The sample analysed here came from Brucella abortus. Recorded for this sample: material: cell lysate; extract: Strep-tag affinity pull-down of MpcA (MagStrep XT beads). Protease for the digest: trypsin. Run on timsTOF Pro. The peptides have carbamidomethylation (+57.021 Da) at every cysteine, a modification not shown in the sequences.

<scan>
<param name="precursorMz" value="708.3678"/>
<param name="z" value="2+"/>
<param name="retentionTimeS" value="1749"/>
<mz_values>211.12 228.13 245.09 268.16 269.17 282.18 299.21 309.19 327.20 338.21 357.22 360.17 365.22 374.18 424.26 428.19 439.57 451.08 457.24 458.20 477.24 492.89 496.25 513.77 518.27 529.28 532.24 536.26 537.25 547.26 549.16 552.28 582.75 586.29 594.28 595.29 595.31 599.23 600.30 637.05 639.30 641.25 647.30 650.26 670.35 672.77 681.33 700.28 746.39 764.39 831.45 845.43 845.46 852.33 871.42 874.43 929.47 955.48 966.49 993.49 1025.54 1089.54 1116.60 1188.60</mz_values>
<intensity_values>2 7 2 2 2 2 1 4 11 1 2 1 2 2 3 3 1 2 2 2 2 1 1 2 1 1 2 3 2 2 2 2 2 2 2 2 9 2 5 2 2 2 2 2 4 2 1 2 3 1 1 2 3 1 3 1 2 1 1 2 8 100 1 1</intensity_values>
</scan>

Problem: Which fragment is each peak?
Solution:
y4: 518.27
y5: 647.30
y6: 746.39
y7: 845.46
y9: 1089.54
y10: 1188.60
b2: 228.13
b3: 327.20
b4: 424.26
b6: 670.35
y9-CH4SO: 1025.54
y9-H2O^2+: 536.26
y10-NH3^2+: 586.29
b3-H2O: 309.19
a3: 299.21
internal-PM[Oxidation]: 245.09

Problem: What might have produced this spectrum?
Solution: NLVPM[Oxidation]VVEQTNR
Chance of being right: 0.99

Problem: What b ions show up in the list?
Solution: b2, b3, b4 and b6.

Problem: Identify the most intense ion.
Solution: m/z 1089.54 corresponds to y9, i.e. the last 9 residues (PMVVEQTNR), charge 1+.

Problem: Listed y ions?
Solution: y4, y5, y6, y7, y9 and y10.

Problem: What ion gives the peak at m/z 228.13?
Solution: At m/z 228.13 the ion is b2, which denotes the first 2 residues (NL), charge 1+.